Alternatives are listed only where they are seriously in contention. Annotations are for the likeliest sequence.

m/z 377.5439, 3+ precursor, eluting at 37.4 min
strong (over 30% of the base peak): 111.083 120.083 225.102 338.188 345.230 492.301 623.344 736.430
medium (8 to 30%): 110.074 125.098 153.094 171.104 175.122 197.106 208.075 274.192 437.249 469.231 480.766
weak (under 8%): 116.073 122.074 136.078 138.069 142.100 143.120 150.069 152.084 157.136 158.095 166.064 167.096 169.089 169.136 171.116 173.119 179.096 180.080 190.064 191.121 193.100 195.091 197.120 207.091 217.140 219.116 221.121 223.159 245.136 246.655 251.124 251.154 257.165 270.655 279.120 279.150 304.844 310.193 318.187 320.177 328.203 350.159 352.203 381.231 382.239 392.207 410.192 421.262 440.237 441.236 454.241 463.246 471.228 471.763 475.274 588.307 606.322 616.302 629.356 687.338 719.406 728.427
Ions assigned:
175.12	y1 +R
274.19	y2 +V
345.23	y3 +A
173.12	y3++
492.30	y4 +F
246.66	y4++
623.34	y5 +M
736.43	y6 +L
437.25	y7++ +H
480.77	y8++ +S
171.12	b1 +[+42.0106]-K
320.18	b5++
158.10	y1-NH3
257.17	y2-NH3
328.20	y3-NH3
475.27	y4-NH3
606.32	y5-NH3
719.41	y6-NH3
471.76	y8-H2O++
143.12	a1
191.12	int. FA-CO
197.11	int. SH-CO
207.09	int. SH-H2O
217.14	int. LM-CO
219.12	int. FA
223.16	int. HL-CO
225.10	int. SH
245.14	int. LM
251.12	int. MF-CO
251.15	int. HL
279.12	int. MF
318.19	int. FAV
338.19	int. SHL
350.16	int. MFA
392.21	int. LMF
463.25	int. LMFA
469.23	int. SHLM
110.07	imm(H)
120.08	imm(F)
First choice: [+42.0106]-KSHLMFAVR
Assignment confidence: 99%
PTMs: acetylation on the N-terminus | Elemental formula: C51H83N15O12S | Protein match: TSC22 domain family protein 4 (TSC22D4, Q9Y3Q8) | Location: 330-338 | Observed mass: 1129.610 Da | Stretches of unproven order: none

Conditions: Source species: Homo sapiens. Ions fragmented via HCD.